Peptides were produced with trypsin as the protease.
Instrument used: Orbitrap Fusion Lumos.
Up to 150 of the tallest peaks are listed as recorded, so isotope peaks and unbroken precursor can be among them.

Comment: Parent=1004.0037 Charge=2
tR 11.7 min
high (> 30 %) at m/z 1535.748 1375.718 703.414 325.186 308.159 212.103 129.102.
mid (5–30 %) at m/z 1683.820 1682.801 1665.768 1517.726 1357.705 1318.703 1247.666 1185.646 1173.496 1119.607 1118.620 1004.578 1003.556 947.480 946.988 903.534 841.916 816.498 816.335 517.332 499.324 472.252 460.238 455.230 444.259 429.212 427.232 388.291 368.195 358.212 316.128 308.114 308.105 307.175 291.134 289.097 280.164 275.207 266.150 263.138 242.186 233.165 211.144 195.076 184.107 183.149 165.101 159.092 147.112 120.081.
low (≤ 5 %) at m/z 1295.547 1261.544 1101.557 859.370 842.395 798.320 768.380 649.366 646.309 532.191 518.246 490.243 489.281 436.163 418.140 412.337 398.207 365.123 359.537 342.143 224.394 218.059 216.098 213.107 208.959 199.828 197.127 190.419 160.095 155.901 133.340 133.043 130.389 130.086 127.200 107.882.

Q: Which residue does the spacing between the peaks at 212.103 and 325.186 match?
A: The step is 113.083; leucine or isoleucine (L/I) has residue mass 113.084 and matches it.

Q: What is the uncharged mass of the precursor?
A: 2005.993 Da, i.e. (m/z − 1.00728) × 2.

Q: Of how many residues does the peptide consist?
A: A total of 17 residues.

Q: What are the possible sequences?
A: NPLFC[+57.0215]GAENTSLWELKK
How sure: almost certain

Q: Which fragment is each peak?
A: 120.08: immonium F, 129.10: y1-H2O, 130.09: y1-NH3, 133.04: immonium C(cam), 147.11: y1, 159.09: immonium W, 160.10: immonium W iso1, 183.15: internal-PL-CO, 184.11: a2, 195.08: b2-NH3, 211.14: internal-PL, 212.10: b2, 213.11: b2 iso1, 216.10: internal-NT, 218.06: internal-C[+57.0215]G, 242.19: internal-LK, 275.21: y2, 289.10: internal-C[+57.0215]GA, 307.18: b3-H2O, 308.11: internal-FC[+57.0215], 308.16: b3-NH3, 316.13: internal-WE, 325.19: b3, 358.21: internal-PLF, 388.29: y3, 418.14: internal-C[+57.0215]GAE, 429.21: internal-LWE, 436.16: internal-FC[+57.0215]GA, 444.26: a4, 455.23: b4-NH3, 472.25: b4, 499.32: y4-H2O, 517.33: y4, 518.25: internal-PLFC[+57.0215], 703.41: y5, 768.38: y13++, 816.50: y6, 841.92: y14++, 903.53: y7, 946.99: y16++, 1118.62: y9, 1173.50: b11-H2O, 1247.67: y10, 1318.70: y11, 1357.71: y12-H2O, 1375.72: y12, 1517.73: y13-H2O, 1535.75: y13, 1682.80: y14